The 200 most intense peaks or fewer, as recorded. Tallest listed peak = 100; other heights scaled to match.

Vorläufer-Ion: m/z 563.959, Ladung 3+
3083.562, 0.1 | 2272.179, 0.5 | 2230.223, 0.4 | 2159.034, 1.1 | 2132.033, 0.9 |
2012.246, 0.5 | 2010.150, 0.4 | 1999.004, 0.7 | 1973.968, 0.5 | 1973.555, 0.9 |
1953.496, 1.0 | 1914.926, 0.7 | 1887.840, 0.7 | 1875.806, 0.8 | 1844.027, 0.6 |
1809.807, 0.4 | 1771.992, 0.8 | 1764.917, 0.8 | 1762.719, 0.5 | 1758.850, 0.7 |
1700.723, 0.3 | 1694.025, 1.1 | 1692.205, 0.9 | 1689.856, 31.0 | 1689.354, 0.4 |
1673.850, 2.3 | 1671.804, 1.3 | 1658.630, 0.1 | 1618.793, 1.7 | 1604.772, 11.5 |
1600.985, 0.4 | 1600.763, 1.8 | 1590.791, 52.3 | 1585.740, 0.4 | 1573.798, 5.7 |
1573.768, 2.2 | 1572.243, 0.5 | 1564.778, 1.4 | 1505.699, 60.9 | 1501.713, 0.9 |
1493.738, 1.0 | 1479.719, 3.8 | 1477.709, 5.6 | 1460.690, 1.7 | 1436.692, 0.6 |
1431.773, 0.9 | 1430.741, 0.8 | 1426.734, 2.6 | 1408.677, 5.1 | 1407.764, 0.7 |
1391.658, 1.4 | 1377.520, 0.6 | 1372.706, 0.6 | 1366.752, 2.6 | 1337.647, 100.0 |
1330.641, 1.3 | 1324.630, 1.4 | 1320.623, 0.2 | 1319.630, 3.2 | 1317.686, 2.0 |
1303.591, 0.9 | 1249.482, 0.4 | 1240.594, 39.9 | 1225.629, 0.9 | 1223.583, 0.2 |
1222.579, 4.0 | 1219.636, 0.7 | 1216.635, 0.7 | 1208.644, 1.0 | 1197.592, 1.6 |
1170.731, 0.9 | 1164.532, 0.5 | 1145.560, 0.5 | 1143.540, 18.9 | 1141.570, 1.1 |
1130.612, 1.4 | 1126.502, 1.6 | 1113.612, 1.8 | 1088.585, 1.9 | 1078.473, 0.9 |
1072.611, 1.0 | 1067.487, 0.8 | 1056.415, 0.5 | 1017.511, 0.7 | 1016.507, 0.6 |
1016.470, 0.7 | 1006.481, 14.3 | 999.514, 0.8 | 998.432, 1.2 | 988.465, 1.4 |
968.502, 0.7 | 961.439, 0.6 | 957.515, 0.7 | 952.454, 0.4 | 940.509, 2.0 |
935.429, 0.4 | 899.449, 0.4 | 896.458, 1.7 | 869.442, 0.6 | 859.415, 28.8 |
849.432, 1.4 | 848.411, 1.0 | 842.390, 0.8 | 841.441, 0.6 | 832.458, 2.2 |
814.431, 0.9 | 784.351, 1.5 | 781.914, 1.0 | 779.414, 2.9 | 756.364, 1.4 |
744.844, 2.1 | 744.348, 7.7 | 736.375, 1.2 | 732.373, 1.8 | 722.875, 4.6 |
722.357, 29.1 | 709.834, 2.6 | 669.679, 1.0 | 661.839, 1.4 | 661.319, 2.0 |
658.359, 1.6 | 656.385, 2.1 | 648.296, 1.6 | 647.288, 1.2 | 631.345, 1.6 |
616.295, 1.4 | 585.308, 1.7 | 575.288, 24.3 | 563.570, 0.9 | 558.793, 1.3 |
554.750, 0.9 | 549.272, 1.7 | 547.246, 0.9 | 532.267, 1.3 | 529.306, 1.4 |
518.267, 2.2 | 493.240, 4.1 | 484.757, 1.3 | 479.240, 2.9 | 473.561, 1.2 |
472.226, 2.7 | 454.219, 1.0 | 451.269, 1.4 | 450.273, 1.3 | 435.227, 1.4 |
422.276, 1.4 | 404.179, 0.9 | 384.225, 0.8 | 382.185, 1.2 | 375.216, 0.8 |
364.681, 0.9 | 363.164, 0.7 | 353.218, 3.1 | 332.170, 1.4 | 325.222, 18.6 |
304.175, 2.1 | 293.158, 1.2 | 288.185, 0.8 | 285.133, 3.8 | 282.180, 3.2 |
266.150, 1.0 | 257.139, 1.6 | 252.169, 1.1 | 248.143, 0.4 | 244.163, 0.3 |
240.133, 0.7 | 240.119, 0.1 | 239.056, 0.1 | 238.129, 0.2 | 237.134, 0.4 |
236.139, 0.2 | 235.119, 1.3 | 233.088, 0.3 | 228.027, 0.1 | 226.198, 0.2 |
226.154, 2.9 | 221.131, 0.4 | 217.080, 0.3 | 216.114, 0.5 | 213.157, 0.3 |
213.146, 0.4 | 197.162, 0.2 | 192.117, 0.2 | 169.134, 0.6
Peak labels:
518.27 y4
575.29 y5 +G
722.36 y6 +F
859.42 y7 +H
1006.48 y8 +F
1143.54 y9 +H
1240.59 y10 +P
1337.65 y11 +P
1408.68 y12 +A
1477.71 y13 +S(-18.01)
493.24 y13(3+)
1590.79 y14 +L
213.16 b2 +VL
282.18 b3 +S(-18.01)
353.22 b4 +A
450.27 b5 +P
968.50 b9
484.76 b9(2+)
842.39 y7-NH3
988.47 y8-H2O
1222.58 y10-H2O
1319.63 y11-H2O
1391.66 y12-NH3
1460.69 y13-NH3
1573.77 y14-NH3
529.31 b6-H2O
325.22 a4
422.28 a5
940.51 a9
1689.86 precursor
235.12 internal PH
257.14 internal HF-CO
266.15 internal APP
285.13 internal HF
332.17 internal PPH
382.19 internal PHF
479.24 internal PPHF
616.30 internal PPHFH
1223.58 y10-H2O 13C
1320.62 y11-H2O 13C
Best candidate: VLS(-18.01)APPHFHFGQTNR (90%)
Modified residues: dehydration on S3; Matched intensity: 64%; Bond coverage: 11 of 14; Residues whose order the peaks leave open: Q12-R15

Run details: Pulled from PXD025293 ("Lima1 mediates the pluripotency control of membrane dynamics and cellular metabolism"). This sample is of Mus musculus origin. Cleavage enzyme: trypsin. The mass spectrometer was timsTOF Pro. Fragments with a clear isotope pattern were recalculated as singly charged ions.